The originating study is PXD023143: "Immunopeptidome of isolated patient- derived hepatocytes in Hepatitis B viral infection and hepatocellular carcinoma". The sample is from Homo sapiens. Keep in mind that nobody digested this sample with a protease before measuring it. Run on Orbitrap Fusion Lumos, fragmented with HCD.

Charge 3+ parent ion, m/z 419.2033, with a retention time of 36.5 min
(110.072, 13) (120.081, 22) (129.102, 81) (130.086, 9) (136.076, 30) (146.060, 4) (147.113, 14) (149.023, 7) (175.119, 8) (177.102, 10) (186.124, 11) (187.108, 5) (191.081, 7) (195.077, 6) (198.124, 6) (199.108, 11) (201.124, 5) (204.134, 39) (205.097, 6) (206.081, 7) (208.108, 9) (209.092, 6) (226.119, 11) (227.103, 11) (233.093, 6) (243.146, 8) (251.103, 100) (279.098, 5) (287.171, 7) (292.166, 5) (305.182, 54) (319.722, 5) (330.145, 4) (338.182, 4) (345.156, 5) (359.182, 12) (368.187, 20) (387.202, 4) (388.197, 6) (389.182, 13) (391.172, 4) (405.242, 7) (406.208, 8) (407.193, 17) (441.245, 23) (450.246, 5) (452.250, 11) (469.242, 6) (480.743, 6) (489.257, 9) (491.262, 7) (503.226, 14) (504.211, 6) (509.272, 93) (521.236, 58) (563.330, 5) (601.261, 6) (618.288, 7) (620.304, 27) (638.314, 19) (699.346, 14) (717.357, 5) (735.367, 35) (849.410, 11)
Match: DYKNPEGFTGK, 0.99
Formula: C56H82N14O19 | Mass error: +0.0 ppm | Matched intensity: 82% | Cleavages seen: 9 of 10 | Organism: Homo sapiens | Observed mass: 1254.588 Da
Fragment matches: y1 at 147.113; y2 at 204.134; y3 at 305.182; y4 at 452.250; y5 at 509.272; y6 at 638.314; y7 at 735.367; y7^2+ at 368.187; y8 at 849.410; y9^2+ at 489.257; b2 at 279.098; b3 at 407.193; b4 at 521.236; b5 at 618.288; y1-18 at 129.102; y1-17 at 130.086; y2-18 at 186.124; y2-17 at 187.108; y3-18 at 287.171; y5-18 at 491.262; y6-18 at 620.304; y7-18 at 717.357; y7-18^2+ at 359.182; y9-17^2+ at 480.743; b3-18 at 389.182; b4-18 at 503.226; b4-17 at 504.211; b5-17 at 601.261; a2 at 251.103; int. GF-28 at 177.102; int. PE-28 at 199.108; int. GF at 205.097; int. PE-18 at 209.092; int. PE at 227.103; int. KN at 243.146; int. YK at 292.166; int. YKN at 406.208; int. KNPE at 469.242; imm F at 120.081; imm Y at 136.076